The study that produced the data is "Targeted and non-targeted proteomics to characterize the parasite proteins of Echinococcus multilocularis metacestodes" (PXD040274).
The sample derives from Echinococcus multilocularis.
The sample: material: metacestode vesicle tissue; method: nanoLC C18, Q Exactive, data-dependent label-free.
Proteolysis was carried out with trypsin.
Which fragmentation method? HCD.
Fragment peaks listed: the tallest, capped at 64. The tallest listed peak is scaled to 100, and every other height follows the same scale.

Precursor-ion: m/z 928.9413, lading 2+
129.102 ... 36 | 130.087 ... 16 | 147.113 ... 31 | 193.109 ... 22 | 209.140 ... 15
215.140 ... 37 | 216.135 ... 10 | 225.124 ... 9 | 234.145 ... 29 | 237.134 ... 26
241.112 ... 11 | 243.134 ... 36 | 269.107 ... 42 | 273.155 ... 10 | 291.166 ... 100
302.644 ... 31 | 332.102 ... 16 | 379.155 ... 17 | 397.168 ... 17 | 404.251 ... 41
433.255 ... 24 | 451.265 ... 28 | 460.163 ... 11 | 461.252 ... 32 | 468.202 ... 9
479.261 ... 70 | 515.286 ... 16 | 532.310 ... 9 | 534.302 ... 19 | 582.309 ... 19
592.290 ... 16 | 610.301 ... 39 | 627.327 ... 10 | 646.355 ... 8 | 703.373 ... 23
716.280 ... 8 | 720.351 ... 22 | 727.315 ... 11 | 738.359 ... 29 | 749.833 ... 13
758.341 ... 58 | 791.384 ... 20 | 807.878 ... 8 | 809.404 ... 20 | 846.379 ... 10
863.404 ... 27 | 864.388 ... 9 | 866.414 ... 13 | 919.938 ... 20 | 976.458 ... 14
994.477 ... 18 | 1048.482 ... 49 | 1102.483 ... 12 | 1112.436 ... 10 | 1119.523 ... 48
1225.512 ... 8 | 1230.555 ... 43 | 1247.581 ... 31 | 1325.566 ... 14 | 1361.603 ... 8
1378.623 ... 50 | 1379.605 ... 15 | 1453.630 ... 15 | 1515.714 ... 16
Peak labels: 129.10 = y1-H2O+, 130.09 = y1-NH3+, 147.11 = y1+, 209.14 = int VH-CO, 215.14 = a2+, 216.14 = y2-H2O+, 225.12 = b2-H2O+, 234.15 = y2+, 237.13 = int VH, 241.11 = int HM-CO, 243.13 = b2+, 269.11 = int HM, 273.16 = y3-H2O+, 291.17 = y3+, 332.10 = int C(cam)GN, 397.17 = int HMQ, 404.25 = y4+, 451.27 = a4+, 460.16 = int QC(cam)GN, 461.25 = b4-H2O+, 468.20 = int HMQA, 479.26 = b4+, 515.29 = y5-NH3+, 532.31 = y5+, 582.31 = a5+, 592.29 = b5-H2O+, 610.30 = b5+, 646.36 = y6+, 703.37 = y7+, 720.35 = b6-H2O+, 727.32 = b13++, 738.36 = b6+, 749.83 = y14-NH3++, 758.34 = y14++, 791.38 = b7-H2O+, 807.88 = y15++, 809.40 = b7+, 846.38 = y8-NH3+, 863.40 = y8+, 866.41 = b8+, 919.94 = prec-H2O++, 976.46 = b9-H2O+, 994.48 = b9+, 1048.48 = y10+, 1119.52 = y11+, 1230.56 = y12-NH3+, 1247.58 = y12+, 1325.57 = b12+, 1361.60 = y13-NH3+, 1378.62 = y13+, 1453.63 = b13+
Best hit: ELVHMQAGQC(cam)GNQIGSK 99%
Elemental formula: C75H125N25O26S2
Monoisotopic mass: 1855.8669 Da
Precursor mass error: +0.6 ppm
Intensity explained: 87%
Backbone bonds with an ion: 15 of 16
Species: Echinococcus multilocularis
Measured neutral mass: 1855.868 Da